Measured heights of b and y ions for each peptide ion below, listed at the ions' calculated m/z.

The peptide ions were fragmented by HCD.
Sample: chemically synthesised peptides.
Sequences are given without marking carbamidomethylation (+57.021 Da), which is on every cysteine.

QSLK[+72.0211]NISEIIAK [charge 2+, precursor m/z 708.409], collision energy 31
'147.11','82'(y1) '216.10','60'(b2) '218.15','100'(y2) '329.18','44'(b3) '331.23','52'(y3)
'422.23','1'(b7++) '444.32','25'(y4) '486.75','1'(b8++) '529.30','11'(b4) '543.30','1'(b9++)
'544.32','7'(y9++) '573.36','17'(y5) '600.86','4'(y10++) '660.39','66'(y6) '756.43','4'(b6)
'773.48','47'(y7) '843.46','1'(b7) '887.52','99'(y8) '972.50','5'(b8) '1085.58','2'(b9)
'1087.64','36'(y9) '1198.67','2'(b10) '1200.72','13'(y10) '1269.70','2'(b11) '1287.75','7'(y11)

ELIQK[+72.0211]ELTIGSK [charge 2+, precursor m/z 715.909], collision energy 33
'147.11','16'(y1) '234.14','13'(y2) '243.13','85'(b2) '291.17','67'(y3) '356.22','7'(b3)
'404.25','36'(y4) '474.27','2'(y8++) '484.28','3'(b4) '505.30','46'(y5) '538.30','14'(y9++)
'594.85','6'(y10++) '618.38','33'(y6) '684.39','5'(b5) '747.42','72'(y7) '813.44','2'(b6)
'947.54','100'(y8) '1075.60','69'(y9) '1188.68','32'(y10)

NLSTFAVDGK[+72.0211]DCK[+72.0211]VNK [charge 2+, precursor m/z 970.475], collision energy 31
'147.11','31'(y1) '228.13','100'(b2) '261.16','55'(y2) '315.17','16'(b3) '360.22','20'(y3)
'416.21','15'(b4) '546.77','8'(y8++) '560.34','15'(y4) '563.28','4'(b5) '634.32','34'(b6)
'733.39','3'(b7) '762.87','13'(y12++) '790.87','8'(b13++) '905.44','6'(b9) '1092.54','2'(y8)